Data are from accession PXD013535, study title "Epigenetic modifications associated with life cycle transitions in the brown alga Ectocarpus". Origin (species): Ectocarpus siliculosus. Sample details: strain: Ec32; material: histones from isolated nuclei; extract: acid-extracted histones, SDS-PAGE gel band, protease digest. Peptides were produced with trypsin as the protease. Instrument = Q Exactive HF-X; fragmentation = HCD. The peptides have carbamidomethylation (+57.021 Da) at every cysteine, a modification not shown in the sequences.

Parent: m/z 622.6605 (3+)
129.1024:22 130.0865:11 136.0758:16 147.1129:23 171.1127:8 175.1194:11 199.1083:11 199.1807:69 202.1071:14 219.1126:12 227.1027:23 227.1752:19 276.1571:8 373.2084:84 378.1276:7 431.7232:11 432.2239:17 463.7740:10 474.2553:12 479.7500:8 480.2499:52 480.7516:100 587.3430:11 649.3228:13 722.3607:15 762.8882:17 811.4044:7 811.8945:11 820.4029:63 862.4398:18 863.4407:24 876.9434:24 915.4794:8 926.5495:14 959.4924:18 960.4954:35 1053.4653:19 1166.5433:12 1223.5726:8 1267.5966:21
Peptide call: LLDNIYRFEDLTPEK
Confidence: 99%
Precursor error: +1.4 ppm | Matched intensity: 51% | Organism: Ectocarpus siliculosus | Measured neutral mass: 1864.960 Da
Peaks accounted for:
- y(3), 373.2084
- a(2), 199.1807
- y(13)^2+, 820.4029
- y(14)^2+, 876.9434
- internal-PE, 227.1027
- y(1), 147.1129
- y(1)-18, 129.1024
- b(2), 227.1752
- y(12)^2+, 762.8882
- imm Y, 136.0758
- y(10)^2+, 649.3228
- y(4), 474.2553
- y(5), 587.3430
- y(13)-17^2+, 811.8945
- internal-TP, 199.1083
- y(1)-17, 130.0865
- internal-TP-28, 171.1127
- y(2), 276.1571
- y(13)-18^2+, 811.4044